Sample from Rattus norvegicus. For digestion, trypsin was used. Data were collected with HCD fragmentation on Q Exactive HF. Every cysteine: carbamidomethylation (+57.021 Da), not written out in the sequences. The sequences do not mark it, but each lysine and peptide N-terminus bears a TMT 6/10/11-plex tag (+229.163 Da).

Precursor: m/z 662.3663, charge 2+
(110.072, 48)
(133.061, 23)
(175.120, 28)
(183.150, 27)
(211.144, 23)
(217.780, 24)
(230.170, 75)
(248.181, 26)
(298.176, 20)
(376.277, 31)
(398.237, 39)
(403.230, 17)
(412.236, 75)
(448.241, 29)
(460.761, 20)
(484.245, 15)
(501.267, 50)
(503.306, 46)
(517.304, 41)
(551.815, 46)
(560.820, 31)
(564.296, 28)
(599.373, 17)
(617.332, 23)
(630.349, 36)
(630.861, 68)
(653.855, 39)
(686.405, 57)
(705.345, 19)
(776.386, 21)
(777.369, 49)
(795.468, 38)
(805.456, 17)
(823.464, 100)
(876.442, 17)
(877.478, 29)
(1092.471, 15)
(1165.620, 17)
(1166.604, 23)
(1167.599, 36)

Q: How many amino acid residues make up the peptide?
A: 10 residues in total.

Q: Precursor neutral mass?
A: Neutral mass = 2 × (m/z − 1.00728) = 1322.718 Da.

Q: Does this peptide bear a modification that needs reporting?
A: None to report.

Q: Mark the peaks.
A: 133.061 is y1, 501.267 is y5, 599.373 is b3, 686.405 is b4, 823.464 is b5, 412.236 is b5^2, 460.761 is b6^2, 517.304 is b7^2, 560.820 is b8^2, 484.245 is y5-NH3, 805.456 is b5-H2O, 403.230 is b5-H2O^2, 551.815 is b8-H2O^2, 795.468 is a5, 653.855 is precursor-NH3^2, 183.150 is int PL-CO, 211.144 is int PL, 298.176 is int PLS, 110.072 is immonium H, 230.170 is whole tag

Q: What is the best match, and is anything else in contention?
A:
* LQQSHPLSAN: 99%

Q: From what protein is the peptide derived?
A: Spectrin alpha chain, non-erythrocytic 1 (Sptan1, P16086), residues 321 to 330; the same sequence is also encoded elsewhere (other genes: 2).